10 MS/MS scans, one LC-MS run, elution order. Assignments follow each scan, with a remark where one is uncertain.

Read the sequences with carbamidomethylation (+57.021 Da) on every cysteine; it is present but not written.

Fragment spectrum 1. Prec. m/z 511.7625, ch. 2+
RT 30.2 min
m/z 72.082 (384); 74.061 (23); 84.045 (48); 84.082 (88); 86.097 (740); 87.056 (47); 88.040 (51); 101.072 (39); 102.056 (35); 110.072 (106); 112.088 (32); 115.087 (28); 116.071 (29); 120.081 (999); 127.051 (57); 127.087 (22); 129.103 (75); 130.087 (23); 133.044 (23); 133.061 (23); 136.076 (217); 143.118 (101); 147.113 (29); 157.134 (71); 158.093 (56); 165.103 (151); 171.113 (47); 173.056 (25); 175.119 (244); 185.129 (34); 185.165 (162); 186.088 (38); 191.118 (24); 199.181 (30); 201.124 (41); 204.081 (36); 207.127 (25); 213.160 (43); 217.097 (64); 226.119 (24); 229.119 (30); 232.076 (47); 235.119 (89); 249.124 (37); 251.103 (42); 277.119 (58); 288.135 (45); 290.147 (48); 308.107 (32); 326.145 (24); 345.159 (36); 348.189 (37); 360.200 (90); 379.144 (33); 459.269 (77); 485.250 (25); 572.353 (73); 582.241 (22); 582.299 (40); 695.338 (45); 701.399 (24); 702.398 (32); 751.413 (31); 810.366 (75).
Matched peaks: 72.082 is imm(V), 84.045 is imm(E-H2O), 86.097 is imm(L/I), 88.040 is imm(D), 102.056 is imm(E), 112.088 is imm(R-NH3), 136.076 is imm(Y), 158.093 is y1-NH3, 175.119 is y1, 185.165 is a2, 213.160 is b2, 290.147 is y2, 695.338 is y5, 810.366 is y6
Likeliest peptide: VLDIYEDR (prob. 98%)
Chemical formula: C45H71N11O16
Probable co-eluting peptide: FCALIDYAPHSNK/3 at m/z 512.58, with 147.113 is y1, 308.107 is b2, 348.189 is y3, 379.144 is b3, 485.250 is y4, 582.299 is y5

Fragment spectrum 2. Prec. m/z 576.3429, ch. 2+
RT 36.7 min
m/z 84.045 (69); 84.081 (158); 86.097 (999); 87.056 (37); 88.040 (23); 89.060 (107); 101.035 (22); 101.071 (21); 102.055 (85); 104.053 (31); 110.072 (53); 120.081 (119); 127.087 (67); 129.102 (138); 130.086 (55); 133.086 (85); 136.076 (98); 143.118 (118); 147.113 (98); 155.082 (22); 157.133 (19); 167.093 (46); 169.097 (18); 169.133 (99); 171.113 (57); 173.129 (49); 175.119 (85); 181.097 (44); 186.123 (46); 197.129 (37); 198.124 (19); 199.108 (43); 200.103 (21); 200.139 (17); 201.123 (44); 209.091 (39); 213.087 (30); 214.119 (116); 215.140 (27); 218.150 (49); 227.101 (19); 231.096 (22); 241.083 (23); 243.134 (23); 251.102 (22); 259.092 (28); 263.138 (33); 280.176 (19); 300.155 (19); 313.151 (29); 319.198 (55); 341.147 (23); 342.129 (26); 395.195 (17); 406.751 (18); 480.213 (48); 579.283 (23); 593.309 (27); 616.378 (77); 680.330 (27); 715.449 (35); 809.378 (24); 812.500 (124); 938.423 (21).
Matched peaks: 84.045 is imm(E-H2O), 86.097 is imm(L/I), 101.071 is imm(Q), 102.055 is a1, 175.119 is y1, 199.108 is a2, 209.091 is b2-H2O, 227.101 is b2, 406.751 is y7 2+, 616.378 is y5, 715.449 is y6, 812.500 is y7
Likeliest peptide: EPIPVTQLVR (prob. 99%)
Chemical formula: C52H90N14O15

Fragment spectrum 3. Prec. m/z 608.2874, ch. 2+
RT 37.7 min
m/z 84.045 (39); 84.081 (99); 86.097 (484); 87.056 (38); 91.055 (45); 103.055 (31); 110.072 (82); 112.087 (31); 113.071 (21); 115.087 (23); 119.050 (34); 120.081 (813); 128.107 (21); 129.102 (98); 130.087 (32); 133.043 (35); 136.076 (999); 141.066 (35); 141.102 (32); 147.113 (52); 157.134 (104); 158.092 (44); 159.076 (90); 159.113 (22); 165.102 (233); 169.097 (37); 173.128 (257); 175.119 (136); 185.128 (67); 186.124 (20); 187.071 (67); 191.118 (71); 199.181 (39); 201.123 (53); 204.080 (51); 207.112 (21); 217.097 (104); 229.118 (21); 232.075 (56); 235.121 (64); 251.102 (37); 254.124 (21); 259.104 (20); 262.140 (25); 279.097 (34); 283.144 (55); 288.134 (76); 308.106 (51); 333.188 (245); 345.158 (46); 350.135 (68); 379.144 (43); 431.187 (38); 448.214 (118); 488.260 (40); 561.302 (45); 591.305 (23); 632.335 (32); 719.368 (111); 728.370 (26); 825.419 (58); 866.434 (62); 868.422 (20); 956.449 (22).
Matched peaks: 86.097 is imm(L/I), 112.087 is imm(R-NH3), 120.081 is imm(F), 136.076 is imm(Y), 157.134 is int AI-CO, 158.092 is y1-NH3, 159.076 is a2, 175.119 is y1, 185.128 is int AI, 187.071 is b2, 201.123 is int ID-CO, 229.118 is int ID, 333.188 is y3, 350.135 is b3, 431.187 is y4-NH3, 448.214 is y4, 561.302 is y5, 632.335 is y6, 719.368 is y7, 866.434 is y8
Likeliest peptide: DAYFSAIDGTR (prob. 99%)
Chemical formula: C53H78N14O19

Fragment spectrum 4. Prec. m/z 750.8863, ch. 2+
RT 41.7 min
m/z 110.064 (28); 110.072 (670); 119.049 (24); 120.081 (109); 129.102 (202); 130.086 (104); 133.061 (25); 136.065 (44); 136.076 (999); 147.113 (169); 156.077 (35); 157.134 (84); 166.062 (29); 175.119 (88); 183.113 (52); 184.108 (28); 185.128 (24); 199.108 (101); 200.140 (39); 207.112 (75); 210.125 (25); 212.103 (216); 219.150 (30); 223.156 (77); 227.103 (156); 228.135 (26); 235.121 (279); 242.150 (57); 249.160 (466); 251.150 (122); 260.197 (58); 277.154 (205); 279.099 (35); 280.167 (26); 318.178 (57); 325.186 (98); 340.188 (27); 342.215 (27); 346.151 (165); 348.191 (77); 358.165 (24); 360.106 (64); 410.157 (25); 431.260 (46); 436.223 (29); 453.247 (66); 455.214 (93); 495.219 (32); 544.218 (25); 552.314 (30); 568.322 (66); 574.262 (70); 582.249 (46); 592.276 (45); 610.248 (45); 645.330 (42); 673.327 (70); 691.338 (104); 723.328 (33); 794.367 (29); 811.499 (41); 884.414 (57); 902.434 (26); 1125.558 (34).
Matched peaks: 110.072 is imm(H), 129.102 is y1-H2O, 130.086 is y1-NH3, 136.076 is imm(Y), 147.113 is y1, 157.134 is int AL-CO, 185.128 is int AL, 223.156 is int LH-CO, 249.160 is a2, 251.150 is int LH, 277.154 is b2, 318.178 is y3, 348.191 is b3, 360.106 is int DDE, 431.260 is y4, 495.219 is int DELH, 568.322 is y5, 673.327 is b6-H2O, 691.338 is b6
Likeliest peptide: LYALDDELHLGNK (prob. 98%)
Chemical formula: C67H105N17O22

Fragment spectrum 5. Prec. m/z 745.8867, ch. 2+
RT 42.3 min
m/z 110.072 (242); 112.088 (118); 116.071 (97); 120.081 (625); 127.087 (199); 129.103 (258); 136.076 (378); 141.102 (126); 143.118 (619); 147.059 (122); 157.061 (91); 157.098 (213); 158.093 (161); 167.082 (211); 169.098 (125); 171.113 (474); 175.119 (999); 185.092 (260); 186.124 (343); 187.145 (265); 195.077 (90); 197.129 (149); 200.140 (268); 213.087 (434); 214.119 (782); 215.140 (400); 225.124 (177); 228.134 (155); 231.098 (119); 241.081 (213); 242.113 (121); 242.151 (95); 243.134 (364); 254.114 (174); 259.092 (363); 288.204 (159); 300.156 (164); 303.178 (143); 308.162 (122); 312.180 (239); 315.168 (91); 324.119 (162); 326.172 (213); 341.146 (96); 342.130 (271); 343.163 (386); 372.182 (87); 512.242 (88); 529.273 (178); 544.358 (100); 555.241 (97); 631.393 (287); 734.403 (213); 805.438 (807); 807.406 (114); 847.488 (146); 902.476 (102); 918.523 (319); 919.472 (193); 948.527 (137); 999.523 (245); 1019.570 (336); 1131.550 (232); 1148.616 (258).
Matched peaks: 112.088 is imm(R-NH3), 158.093 is y1-NH3, 175.119 is y1, 288.204 is y2, 734.403 is y6, 847.488 is y7, 948.527 is y8
Likeliest peptide: NGLEETICSAKIR (prob. 85%)
Chemical formula: C61H107N19O22S

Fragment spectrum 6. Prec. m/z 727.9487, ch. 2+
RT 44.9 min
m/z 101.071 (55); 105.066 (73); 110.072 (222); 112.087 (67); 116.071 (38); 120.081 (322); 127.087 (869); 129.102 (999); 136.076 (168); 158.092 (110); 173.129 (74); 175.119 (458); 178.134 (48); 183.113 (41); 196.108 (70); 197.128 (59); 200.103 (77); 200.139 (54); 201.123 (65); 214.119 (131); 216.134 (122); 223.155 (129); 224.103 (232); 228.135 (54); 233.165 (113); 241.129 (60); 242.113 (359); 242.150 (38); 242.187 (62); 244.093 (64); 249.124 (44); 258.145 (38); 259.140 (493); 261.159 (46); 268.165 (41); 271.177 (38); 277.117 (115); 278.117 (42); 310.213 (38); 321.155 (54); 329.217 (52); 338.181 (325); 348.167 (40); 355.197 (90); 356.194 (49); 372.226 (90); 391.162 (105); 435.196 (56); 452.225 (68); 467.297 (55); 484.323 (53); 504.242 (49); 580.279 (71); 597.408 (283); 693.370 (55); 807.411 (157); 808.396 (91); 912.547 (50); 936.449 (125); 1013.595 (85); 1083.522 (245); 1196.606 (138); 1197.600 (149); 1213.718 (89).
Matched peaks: 112.087 is imm(R-NH3), 158.092 is y1-NH3, 175.119 is y1, 242.187 is b2, 271.177 is y2-NH3, 467.297 is y4-NH3, 484.323 is y4, 597.408 is y5, 912.547 is y8, 1013.595 is y9, 1213.718 is y11
Likeliest peptide: IKTVTSLDLPVLR (prob. 80%); alternatively KITVTSLDLPVLR (prob. 10%)
Two adjacent residues could be the other way round.

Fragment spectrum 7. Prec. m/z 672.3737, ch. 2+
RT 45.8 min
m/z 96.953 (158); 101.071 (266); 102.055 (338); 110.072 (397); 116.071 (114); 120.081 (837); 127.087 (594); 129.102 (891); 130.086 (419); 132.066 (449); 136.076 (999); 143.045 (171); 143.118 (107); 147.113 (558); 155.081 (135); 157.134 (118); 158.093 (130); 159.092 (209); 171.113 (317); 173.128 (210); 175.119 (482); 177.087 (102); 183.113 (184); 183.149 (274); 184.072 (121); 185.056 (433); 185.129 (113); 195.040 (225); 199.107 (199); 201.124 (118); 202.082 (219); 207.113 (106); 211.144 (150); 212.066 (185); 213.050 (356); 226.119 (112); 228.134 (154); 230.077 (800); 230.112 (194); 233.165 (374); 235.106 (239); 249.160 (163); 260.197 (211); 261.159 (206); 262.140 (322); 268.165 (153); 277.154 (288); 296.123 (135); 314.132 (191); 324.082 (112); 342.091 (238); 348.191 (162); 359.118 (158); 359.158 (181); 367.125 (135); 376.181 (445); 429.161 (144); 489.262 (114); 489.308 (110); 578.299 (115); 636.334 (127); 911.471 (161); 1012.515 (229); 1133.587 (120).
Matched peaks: 101.071 is imm(Q), 129.102 is y1-H2O, 130.086 is y1-NH3, 147.113 is y1, 183.149 is a2, 211.144 is b2, 260.197 is y2, 489.308 is y4
Likeliest peptide: LPTDDSLLTQIK (prob. 90%)
Chemical formula: C59H102N14O21

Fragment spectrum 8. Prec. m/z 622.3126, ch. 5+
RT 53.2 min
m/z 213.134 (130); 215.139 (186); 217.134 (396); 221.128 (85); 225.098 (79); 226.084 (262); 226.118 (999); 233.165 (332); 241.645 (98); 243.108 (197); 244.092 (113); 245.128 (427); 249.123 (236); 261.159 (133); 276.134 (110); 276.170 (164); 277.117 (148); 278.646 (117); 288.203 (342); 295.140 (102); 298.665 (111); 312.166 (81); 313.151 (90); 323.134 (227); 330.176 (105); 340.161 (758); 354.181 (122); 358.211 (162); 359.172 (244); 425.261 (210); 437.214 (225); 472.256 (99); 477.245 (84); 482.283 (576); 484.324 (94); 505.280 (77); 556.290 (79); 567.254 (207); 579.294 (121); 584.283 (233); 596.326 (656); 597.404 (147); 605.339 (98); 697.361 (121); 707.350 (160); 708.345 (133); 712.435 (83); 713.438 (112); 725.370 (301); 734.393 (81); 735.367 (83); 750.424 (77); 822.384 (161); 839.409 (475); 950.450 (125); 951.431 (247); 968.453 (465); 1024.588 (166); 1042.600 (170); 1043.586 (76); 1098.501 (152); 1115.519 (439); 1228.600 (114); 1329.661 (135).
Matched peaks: 213.134 is y3 2+, 241.645 is y4 2+, 288.203 is y2, 298.665 is y5 2+, 312.166 is int KSN-H2O, 330.176 is int KSN, 340.161 is int PQN, 354.181 is y6-H2O 2+, 358.211 is int PFI, 359.172 is int NPF, 425.261 is y3, 437.214 is int PQNP, 472.256 is int NPFI, 477.245 is int FKSN, 482.283 is y4, 505.280 is int PFIF, 579.294 is y5-NH3, 584.283 is int PQNPF, 596.326 is y5, 697.361 is int PQNPFI, 707.350 is y6-H2O, 708.345 is y6-NH3, 725.370 is y6, 822.384 is y7-NH3, 839.409 is y7, 950.450 is y8-H2O, 951.431 is y8-NH3, 968.453 is y8, 1098.501 is y9-NH3, 1115.519 is y9, 1228.600 is y10, 1329.661 is y11
Likeliest peptide: SDPQNPFIFKSNKFQTLFENENGHIR (prob. 90%)
Chemical formula: C140H207N39O42

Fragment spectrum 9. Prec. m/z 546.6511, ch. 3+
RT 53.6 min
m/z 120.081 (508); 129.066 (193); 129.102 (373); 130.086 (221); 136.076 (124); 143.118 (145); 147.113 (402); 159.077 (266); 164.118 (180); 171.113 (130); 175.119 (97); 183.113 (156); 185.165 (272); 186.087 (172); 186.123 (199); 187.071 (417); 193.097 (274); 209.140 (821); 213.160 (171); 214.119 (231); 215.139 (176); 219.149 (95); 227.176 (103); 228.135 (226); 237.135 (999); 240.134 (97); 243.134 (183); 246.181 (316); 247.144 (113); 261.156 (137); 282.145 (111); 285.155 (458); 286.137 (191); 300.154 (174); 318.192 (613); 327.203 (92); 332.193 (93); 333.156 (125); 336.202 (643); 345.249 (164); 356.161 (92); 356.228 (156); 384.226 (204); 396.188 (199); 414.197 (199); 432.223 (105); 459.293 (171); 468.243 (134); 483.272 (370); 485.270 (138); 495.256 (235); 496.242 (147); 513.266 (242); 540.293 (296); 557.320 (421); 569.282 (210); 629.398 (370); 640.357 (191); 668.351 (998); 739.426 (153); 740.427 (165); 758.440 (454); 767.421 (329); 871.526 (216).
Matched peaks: 120.081 is imm(F), 129.102 is y1-H2O, 130.086 is y1-NH3, 143.118 is int GL-CO, 147.113 is y1, 159.077 is int EG-CO, 171.113 is int GL, 185.165 is int VI-CO, 186.087 is int GQ, 186.123 is int NV-CO, 187.071 is int EG, 209.140 is a2, 213.160 is int VI, 214.119 is int NV, 215.139 is int IE-CO, 219.149 is int VF-CO, 228.135 is int QV, 237.135 is b2, 243.134 is int IE, 246.181 is y2, 247.144 is int VF, 282.145 is int IEG-H2O, 285.155 is int GQV, 300.154 is int IEG, 318.192 is b3-H2O, 327.203 is int LNV, 333.156 is int FGQ, 336.202 is b3, 345.249 is y3, 384.226 is int GLNV, 414.197 is int EGLN, 432.223 is int VFGQ, 459.293 is y4, 483.272 is b4, 540.293 is b5, 629.398 is y6, 640.357 is a6, 668.351 is b6, 739.426 is a7, 740.427 is y7-H2O, 758.440 is y7, 767.421 is b7, 871.526 is y8
Likeliest peptide: HVVFGQVIEGLNVVK (prob. 99%)
Chemical formula: C76H124N20O20

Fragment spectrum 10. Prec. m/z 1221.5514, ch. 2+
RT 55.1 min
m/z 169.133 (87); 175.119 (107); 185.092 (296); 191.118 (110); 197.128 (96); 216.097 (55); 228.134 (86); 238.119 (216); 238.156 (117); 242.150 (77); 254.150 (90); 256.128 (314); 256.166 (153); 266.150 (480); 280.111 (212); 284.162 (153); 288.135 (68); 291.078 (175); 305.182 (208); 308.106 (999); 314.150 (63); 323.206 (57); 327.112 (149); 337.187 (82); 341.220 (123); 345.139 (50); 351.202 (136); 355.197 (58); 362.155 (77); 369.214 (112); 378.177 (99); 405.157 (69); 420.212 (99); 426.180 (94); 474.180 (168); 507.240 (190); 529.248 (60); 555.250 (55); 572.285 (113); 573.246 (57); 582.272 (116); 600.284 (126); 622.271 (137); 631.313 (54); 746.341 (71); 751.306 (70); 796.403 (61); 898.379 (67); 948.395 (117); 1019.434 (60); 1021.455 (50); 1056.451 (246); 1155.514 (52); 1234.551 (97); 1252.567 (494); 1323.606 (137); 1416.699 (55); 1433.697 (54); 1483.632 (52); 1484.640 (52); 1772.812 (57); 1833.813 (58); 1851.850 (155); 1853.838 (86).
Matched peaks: 169.133 is int VP-CO, 185.092 is int PS, 197.128 is int VP, 238.119 is int PGT-H2O, 254.150 is int VPG, 256.128 is int PGT, 266.150 is int PSV-H2O, 280.111 is a2, 284.162 is int PSV, 305.182 is y3, 308.106 is b2, 355.197 is int VPGT, 369.214 is int PGTL, 405.157 is b3, 420.212 is y4, 474.180 is b4-H2O, 507.240 is y5, 573.246 is b5-H2O, 600.284 is int PGTLCA, 622.271 is y6, 631.313 is int PVGTFE, 751.306 is y7, 898.379 is y8, 1056.451 is y10, 1155.514 is y11, 1234.551 is y12-H2O, 1252.567 is y12, 1323.606 is y13, 1483.632 is y14, 1484.640 is y14 M+1, 1833.813 is y18-H2O, 1851.850 is y18
Likeliest peptide: FCPSVPGTLCAPVGTFEDSDGTK (prob. 99%)
Chemical formula: C105H160N26O37S2

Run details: Proteolytic enzyme: trypsin. Frag. method: HCD.